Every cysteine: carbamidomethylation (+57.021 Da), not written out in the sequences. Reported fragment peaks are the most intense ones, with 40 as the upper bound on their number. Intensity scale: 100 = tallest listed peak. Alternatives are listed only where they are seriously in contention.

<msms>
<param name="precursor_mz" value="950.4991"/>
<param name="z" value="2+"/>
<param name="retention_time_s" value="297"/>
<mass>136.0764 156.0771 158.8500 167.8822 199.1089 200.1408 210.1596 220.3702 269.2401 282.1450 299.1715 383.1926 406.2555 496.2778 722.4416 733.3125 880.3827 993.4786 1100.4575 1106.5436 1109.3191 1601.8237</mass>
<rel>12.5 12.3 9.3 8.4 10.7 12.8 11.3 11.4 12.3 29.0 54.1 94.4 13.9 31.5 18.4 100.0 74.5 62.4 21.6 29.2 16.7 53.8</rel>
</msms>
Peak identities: 136.08 -> imm(Y); 156.08 -> y(1); 282.15 -> b(3)-NH3; 299.17 -> b(3); 383.19 -> internal PGLD; 496.28 -> internal PGLDL; 733.31 -> y(6); 880.38 -> y(7); 993.48 -> y(8); 1106.54 -> y(9); 1601.82 -> y(14)
Peptide: QGLPGLDLIIFPEYSTH
Assignment confidence: fairly confident, 90%
Modifications: none; Precursor mass error: +3.1 ppm; Share of listed intensity explained: 79%; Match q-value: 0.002; Protein match: Aliphatic amidase (amiE, O25067); Location: 47-63; Taxon: Helicobacter pylori; Residues whose order the peaks leave open: Q1-L3, P4-L8, P12-T16

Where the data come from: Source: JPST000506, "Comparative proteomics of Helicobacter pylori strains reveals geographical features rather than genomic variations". Recorded for this sample: organism: Helicobacter pylori. Proteolysis: trypsin.